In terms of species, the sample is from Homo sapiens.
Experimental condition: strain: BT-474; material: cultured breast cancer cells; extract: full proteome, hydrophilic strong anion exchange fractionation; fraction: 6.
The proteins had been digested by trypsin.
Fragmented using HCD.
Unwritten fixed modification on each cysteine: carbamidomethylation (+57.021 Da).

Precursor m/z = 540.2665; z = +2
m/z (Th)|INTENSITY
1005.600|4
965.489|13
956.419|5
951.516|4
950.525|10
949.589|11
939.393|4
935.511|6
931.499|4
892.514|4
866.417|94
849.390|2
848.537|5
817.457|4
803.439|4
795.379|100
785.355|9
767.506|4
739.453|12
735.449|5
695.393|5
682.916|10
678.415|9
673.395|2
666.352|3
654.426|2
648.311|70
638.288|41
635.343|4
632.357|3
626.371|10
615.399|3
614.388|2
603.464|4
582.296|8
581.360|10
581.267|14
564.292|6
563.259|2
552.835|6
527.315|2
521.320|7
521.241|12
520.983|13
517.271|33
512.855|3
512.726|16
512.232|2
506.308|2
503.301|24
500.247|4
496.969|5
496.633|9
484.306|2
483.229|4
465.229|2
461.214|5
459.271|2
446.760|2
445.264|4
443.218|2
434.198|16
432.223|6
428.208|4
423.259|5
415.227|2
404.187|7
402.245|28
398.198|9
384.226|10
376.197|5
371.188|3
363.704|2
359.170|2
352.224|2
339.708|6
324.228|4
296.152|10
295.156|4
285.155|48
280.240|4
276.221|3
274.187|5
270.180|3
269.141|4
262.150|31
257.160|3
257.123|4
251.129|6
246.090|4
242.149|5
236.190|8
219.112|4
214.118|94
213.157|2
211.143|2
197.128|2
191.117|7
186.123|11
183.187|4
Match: (+43.01)-AVAFMDQVR (prob. 99%)
Modified residues: carbamylation on the N-terminus
Formula: C46H74N14O14S
Error: -4.2 ppm
Explained intensity: 50%
Source protein: Nuclear receptor subfamily 2 group F member 6 (NR2F6, P10588)
Organism: Homo sapiens
Ions assigned: 795.379 = y6, 866.417 = y7, 214.118 = b2, 648.311 = y5, 285.155 = b3, 517.271 = y4, 402.245 = y3, 965.489 = y8, 186.123 = a2, 191.117 = int(AF-CO), 432.223 = b4, 274.187 = y2, 500.247 = y4-NH3, 219.112 = int(AF), 257.160 = a3, 563.259 = b5, 849.390 = y7-NH3